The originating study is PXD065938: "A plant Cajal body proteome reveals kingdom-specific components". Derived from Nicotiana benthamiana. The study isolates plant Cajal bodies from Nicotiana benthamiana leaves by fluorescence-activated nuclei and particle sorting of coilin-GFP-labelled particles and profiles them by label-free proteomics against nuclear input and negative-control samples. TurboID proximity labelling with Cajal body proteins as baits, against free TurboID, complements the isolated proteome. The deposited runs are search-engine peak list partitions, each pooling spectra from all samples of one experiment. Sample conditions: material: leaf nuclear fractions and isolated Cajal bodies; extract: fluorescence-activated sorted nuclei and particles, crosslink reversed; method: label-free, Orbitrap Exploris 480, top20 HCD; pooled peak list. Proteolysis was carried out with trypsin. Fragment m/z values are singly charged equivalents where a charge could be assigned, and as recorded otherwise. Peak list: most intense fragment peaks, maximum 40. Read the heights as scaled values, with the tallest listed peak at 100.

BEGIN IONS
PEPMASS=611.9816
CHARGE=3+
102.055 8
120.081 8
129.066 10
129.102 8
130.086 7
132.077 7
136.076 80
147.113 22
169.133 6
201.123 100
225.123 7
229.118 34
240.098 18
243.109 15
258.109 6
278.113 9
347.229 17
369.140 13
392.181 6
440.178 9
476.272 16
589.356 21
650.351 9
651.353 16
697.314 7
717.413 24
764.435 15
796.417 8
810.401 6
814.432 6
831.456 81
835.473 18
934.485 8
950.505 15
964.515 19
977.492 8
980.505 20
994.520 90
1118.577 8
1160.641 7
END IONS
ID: NQVAM(ox)NPINTVFDAKR - toss-up
Observed mass: 1832.923 Da
Fragment annotation: y6-H2O+ at 717.413, b2+ at 243.109, y8+ at 950.505, immonium F at 120.081, y14++ at 796.417, y10+ at 1160.641